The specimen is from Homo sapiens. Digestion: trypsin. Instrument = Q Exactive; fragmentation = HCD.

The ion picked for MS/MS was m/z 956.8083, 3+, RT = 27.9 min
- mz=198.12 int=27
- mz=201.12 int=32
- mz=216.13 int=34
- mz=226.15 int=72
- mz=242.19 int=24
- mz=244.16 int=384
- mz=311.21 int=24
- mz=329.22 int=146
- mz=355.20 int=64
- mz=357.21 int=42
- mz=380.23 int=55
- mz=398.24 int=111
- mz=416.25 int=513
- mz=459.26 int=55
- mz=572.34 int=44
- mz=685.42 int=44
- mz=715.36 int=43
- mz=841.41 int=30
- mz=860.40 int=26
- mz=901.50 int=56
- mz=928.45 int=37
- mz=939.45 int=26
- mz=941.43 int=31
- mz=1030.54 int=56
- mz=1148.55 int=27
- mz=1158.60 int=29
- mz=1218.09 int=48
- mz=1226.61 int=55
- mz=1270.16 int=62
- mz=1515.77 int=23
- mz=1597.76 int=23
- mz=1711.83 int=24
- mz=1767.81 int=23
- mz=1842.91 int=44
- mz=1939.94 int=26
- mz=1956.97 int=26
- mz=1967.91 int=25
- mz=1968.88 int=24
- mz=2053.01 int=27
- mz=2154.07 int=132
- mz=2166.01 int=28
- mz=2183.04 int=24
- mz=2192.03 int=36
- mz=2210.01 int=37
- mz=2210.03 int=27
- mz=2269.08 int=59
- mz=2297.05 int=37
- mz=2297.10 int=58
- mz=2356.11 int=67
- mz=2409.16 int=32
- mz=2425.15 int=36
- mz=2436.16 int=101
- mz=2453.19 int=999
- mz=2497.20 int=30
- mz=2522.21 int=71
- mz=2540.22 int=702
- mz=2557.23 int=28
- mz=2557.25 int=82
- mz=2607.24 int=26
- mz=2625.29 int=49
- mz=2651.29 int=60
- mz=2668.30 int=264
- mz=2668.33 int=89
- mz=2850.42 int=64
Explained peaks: 244.16 = y(2) +PK; 459.26 = y(4) +SQ; 572.34 = y(5) +L; 685.42 = y(6) +I; 901.50 = y(8) +SE; 1030.54 = y(9) +E; 1158.60 = y(10) +Q; 1939.94 = y(17); 2053.01 = y(18) +L; 2154.07 = y(19) +T; 2269.08 = y(20) +D; 2356.11 = y(21) +S; 2453.19 = y(22) +P; 2540.22 = y(23) +S; 2668.30 = y(24) +K; 201.12 = b(2) +SL; 329.22 = b(3) +K; 416.25 = b(4) +S; 715.36 = b(7) +PSD; 1597.76 = b(15); 1967.91 = b(18) +LQE; 2297.10 = b(21) +SEI; 2497.20 = b(23) +LS; 2625.29 = b(24) +Q; 226.15 = y(2)-H2O; 355.20 = y(3)-NH3; 2436.16 = y(22)-NH3; 1218.09 = y(22)-H2O++; 2522.21 = y(23)-H2O; 2651.29 = y(24)-NH3; 311.21 = b(3)-H2O; 398.24 = b(4)-H2O; 2166.01 = b(20)-H2O; 2607.24 = b(24)-H2O; 198.12 = int KS-H2O; 216.13 = int KS; 242.19 = int LK
Match: SLKSPSDTLDGRN[Ammonia-loss]ENLQESEILSQPK (prob. 35%) / SLKSPSDTLDGRNEN[Ammonia-loss]LQESEILSQPK (prob. 30%)
The doubt is over which residue is modified.